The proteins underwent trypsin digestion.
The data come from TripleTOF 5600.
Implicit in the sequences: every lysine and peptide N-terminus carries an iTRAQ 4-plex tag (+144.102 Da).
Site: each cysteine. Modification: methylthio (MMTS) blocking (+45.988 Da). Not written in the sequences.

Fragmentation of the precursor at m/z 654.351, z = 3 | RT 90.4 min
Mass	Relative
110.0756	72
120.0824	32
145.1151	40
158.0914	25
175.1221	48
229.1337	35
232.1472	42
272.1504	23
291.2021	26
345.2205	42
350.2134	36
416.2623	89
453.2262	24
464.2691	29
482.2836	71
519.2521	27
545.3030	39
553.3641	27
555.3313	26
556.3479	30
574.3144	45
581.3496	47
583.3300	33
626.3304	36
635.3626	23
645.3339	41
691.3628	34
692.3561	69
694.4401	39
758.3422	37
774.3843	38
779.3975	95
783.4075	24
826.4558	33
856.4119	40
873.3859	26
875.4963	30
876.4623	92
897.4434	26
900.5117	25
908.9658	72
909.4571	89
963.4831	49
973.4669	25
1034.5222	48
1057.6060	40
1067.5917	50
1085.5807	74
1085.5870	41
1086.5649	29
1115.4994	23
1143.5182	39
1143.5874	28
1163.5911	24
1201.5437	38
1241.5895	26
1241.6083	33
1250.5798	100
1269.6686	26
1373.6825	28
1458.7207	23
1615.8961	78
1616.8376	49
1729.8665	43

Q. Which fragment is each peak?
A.
- 175.1221: y1
- 416.2623: y4
- 545.3030: y5
- 692.3561: y6
- 779.3975: y7
- 876.4623: y8
- 963.4831: y9
- 1034.5222: y10
- 1163.5911: y11
- 1250.5798: y12
- 1616.8376: y15
- 345.2205: b2
- 464.2691: b7++
- 1085.5870: b9
- 1269.6686: b11
- 158.0914: y1-NH3
- 229.1337: y2-NH3
- 694.4401: b5-NH3
- 1067.5917: b9-H2O
- 583.3300: b10-NH3++
- 626.3304: b11-H2O++
- 1057.6060: a9
- 120.0824: imm F

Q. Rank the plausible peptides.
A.
1. SLPLRSEASPSFEGLAR [high, 99%]